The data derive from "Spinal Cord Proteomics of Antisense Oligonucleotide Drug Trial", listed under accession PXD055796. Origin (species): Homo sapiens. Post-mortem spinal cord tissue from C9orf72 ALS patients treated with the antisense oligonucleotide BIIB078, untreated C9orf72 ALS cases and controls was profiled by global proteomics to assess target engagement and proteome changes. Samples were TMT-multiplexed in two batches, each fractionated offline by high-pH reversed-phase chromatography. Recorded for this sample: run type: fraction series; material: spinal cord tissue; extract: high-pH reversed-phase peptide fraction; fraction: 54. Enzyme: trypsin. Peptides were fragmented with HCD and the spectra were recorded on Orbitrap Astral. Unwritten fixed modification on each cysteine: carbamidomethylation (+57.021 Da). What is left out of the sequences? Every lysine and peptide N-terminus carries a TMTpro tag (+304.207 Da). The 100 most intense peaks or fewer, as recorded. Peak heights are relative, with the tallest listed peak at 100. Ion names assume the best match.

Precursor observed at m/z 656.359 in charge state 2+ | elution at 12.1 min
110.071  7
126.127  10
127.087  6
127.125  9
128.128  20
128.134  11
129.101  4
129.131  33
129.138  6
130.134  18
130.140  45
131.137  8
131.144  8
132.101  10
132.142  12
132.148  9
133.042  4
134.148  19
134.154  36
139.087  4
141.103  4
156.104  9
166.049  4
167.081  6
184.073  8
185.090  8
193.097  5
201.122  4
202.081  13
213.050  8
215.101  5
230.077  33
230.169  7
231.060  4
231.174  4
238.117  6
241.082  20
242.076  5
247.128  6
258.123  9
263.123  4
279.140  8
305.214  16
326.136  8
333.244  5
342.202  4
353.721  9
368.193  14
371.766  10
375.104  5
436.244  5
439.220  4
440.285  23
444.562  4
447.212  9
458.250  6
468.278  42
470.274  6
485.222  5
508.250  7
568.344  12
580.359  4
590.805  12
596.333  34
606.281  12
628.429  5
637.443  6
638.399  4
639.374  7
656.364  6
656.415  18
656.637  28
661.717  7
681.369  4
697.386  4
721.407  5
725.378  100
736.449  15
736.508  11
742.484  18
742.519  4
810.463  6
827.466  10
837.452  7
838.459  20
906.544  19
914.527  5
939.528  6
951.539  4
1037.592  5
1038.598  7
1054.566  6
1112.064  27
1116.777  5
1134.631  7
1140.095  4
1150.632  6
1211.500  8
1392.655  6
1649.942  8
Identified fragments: b3 (725.378), reporter ion (130.140), b1 (468.278), reporter ion (134.154), b2 (596.333), reporter ion (129.131), a1 (440.285), b4 (838.459), reporter ion (128.128), reporter ion (134.148), reporter ion (130.134), whole tag (305.214), a2 (568.344), reporter ion (132.142), reporter ion (128.134), reporter ion (126.127), reporter ion (127.125), reporter ion (132.148), reporter ion (131.137), reporter ion (131.144), a4 (810.463), reporter ion (129.138), y2 (247.128), a3 (697.386), b5 (951.539)
Putative IDs:
#1 YQELINDI: very likely
Molecular formula: C53[13C]7H95N11[15N]2O19
Calculated mass: 1310.7043 Da
Protein: Ras GTPase-activating-like protein IQGAP1 (IQGAP1, P46940)
Position in protein: 1478-1485
Observed mass: 1310.703 Da
Specificity: one end was not made by the enzyme